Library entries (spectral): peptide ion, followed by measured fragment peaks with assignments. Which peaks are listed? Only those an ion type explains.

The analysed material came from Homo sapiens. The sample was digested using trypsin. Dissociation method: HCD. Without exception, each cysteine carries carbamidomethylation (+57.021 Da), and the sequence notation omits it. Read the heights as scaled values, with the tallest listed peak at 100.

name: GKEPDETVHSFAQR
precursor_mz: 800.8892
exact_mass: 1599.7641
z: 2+
mz_values: [169.097, 175.119, 186.124, 213.087, 297.156, 303.177, 315.166, 338.182, 342.129, 374.214, 443.177, 467.222, 521.282, 537.770, 595.285, 608.315, 634.805, 643.809, 679.303, 699.325, 708.331, 745.373, 791.883, 844.442, 945.489, 975.447, 1074.532, 1189.560, 1269.588, 1286.611, 1415.653]
intensity_values: [5, 14, 35, 8, 23, 5, 38, 11, 12, 8, 10, 5, 11, 8, 4, 35, 9, 58, 5, 27, 5, 57, 9, 27, 21, 5, 20, 14, 6, 100, 10]
annotation: ["b2-NH3", "y1", "b2", "internal PD", "b3-H2O", "y2", "b3", "internal TVH", "internal EPD", "y3", "internal PDET", "internal ETVH", "y4", "y9(2+)", "y10(2+)", "y5", "y11-H2O(2+)", "y11(2+)", "internal PDETVH", "y12-H2O(2+)", "y12(2+)", "y6", "parent-H2O(2+)", "y7", "y8", "b9-H2O", "y9", "y10", "y11-NH3", "y11", "y12"]
How sure: almost certain, 99%

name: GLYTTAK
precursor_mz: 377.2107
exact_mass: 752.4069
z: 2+
mz_values: [129.102, 130.087, 136.076, 143.118, 147.113, 171.113, 200.139, 218.150, 237.124, 247.107, 265.119, 301.187, 319.197, 420.243, 437.201, 565.297, 583.309]
intensity_values: [12, 6, 33, 100, 11, 11, 2, 18, 2, 7, 3, 2, 17, 24, 2, 12, 57]
annotation: ["y1-H2O", "y1-NH3", "imm. Y", "a2", "y1", "b2", "y2-H2O", "y2", "internal YT-CO", "internal YT-H2O", "internal YT", "y3-H2O", "y3", "y4", "internal YTTA", "y5-H2O", "y5"]
How sure: almost certain, 99%